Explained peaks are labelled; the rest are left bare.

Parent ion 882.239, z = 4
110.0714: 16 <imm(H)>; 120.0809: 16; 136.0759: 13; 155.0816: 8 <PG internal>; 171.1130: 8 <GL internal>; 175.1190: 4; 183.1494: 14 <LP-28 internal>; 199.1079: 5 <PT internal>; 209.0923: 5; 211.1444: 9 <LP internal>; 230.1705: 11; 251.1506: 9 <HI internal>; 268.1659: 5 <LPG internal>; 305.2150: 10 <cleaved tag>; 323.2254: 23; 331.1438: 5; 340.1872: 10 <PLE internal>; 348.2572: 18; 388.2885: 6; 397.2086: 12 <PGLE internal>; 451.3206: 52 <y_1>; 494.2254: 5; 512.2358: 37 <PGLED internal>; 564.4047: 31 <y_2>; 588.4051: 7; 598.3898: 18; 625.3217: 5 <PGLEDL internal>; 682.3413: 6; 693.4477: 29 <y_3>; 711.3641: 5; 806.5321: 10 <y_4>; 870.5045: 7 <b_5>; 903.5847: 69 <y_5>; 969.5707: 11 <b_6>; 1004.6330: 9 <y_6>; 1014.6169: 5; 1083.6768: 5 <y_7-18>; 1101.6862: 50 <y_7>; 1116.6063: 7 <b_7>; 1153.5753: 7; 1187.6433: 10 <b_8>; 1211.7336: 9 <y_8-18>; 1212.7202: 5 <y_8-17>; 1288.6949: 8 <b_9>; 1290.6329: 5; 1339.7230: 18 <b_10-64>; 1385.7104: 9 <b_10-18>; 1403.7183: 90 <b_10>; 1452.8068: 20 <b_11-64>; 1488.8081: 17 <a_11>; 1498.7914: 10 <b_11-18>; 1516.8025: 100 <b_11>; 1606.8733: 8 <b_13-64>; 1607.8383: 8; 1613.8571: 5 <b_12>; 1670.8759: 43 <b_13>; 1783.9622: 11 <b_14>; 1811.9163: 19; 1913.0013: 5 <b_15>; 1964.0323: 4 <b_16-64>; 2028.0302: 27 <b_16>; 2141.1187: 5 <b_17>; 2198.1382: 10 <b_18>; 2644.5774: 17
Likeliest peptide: [TMTpro]-IHISDVM[Oxidation]ATDLPGLEDLGVQPTPLELK[TMTpro]
Probability correct: 99%
Other contenders: nothing close
PTMs: a TMTpro tag on the N-terminus, oxidation on M7 and a TMTpro tag on K27
Molecular formula: C145[13C]14H263N33[15N]4O49S
Calculated mass: 3524.9297 Da
Share of listed intensity explained: 81%
Bonds covered: 21 of 26
Protein match: NADH dehydrogenase [ubiquinone] 1 alpha subcomplex subunit 9, mitochondrial (Ndufa9, Q5BK63)
Taxon: Rattus norvegicus

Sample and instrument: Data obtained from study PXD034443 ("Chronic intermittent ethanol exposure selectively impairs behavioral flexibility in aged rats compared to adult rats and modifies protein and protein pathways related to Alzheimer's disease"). Sample organism: Rattus norvegicus. The enzyme used for digestion was trypsin. What were the spectra measured on? Q Exactive HF.